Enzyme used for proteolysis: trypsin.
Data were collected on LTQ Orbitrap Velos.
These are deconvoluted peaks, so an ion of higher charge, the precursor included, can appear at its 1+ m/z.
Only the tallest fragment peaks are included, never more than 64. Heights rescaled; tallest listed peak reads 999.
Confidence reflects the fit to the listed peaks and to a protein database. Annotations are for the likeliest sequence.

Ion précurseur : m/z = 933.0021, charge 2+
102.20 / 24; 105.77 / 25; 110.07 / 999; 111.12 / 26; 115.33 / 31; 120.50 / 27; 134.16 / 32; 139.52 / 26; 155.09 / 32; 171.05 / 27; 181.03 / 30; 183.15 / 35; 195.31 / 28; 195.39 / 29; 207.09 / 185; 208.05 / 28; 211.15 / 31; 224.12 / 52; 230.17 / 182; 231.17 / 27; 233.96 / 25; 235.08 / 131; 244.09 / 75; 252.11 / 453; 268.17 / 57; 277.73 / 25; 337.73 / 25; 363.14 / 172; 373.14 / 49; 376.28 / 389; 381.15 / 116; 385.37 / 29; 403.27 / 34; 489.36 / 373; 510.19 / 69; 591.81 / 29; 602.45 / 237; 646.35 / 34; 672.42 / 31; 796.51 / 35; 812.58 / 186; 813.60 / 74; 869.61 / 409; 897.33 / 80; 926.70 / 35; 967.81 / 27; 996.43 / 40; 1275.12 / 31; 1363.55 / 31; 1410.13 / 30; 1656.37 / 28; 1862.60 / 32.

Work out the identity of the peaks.
  376.28 y1
  489.36 y2
  602.45 y3
  812.58 y5
  869.61 y6
  252.11 b2
  381.15 b3
  510.19 b4
  897.33 b8
  235.08 b2-NH3
  363.14 b3-H2O
  224.12 a2
  183.15 int(PL-CO)
  211.15 int(PL)
  244.09 int(NE)
  268.17 int(GPL)
  373.14 int(NEE)
  110.07 imm. H
  230.17 intact tag

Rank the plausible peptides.
HNEETGDNVGPLIIK[+229.1629] (0.99)

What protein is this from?
CDGSH iron-sulfur domain-containing protein 1 (Cisd1, Q91WS0), residues 90 to 104.

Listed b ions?
b2, b3, b4 and b8.

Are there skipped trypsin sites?
There are none.